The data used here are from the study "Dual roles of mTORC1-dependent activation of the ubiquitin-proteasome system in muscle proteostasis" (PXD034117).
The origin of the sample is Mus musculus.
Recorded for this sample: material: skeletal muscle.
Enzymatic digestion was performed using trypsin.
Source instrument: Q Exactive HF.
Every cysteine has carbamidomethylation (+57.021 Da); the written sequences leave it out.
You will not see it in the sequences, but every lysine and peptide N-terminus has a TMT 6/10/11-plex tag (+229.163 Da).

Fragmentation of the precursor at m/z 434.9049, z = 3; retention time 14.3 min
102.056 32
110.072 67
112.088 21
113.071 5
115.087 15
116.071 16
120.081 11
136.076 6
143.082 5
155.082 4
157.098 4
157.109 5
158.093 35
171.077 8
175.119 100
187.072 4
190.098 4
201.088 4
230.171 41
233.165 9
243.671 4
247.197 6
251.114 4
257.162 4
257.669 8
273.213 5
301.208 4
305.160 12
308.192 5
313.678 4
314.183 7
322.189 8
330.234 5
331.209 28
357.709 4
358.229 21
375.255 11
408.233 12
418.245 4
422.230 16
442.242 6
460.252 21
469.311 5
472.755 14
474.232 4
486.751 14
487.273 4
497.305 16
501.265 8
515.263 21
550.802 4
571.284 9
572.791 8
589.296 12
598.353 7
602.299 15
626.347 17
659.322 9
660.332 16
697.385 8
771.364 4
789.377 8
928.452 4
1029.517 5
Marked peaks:
* 175.119 = y1 +R
* 331.209 = y3 +GV
* 460.252 = y4 +E
* 589.296 = y5 +E
* 660.332 = y6 +A
* 789.377 = y7 +E
* 358.229 = b1 +Q
* 257.669 = b2 2+ +R
* 322.189 = b3 2+ +E
* 357.709 = b4 2+ +A
* 422.230 = b5 2+ +E
* 486.751 = b6 2+ +E
* 1029.517 = b7 +G
* 515.263 = b7 2+
* 157.109 = y1-H2O
* 158.093 = y1-NH3
* 257.162 = y2-NH3
* 314.183 = y3-NH3
* 442.242 = y4-H2O
* 571.284 = y5-H2O
* 771.364 = y7-H2O
* 928.452 = y8-NH3
* 497.305 = b2-NH3
* 626.347 = b3-NH3
* 313.678 = b3-NH3 2+
* 697.385 = b4-NH3
* 330.234 = a1
* 157.098 = int(GV)
* 187.072 = int(EG)
* 201.088 = int(EA)
* 102.056 = immonium E
* 112.088 = immonium R-NH3
* 230.171 = whole tag
Candidate: QREAEEGVR
ID confidence: 0.99
Other candidates: n/a
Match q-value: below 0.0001
Source protein: Plectin (Plec, Q9QXS1)
Location: 2704-2712
Protein's organism: Mus musculus
Neutral mass: 1301.693 Da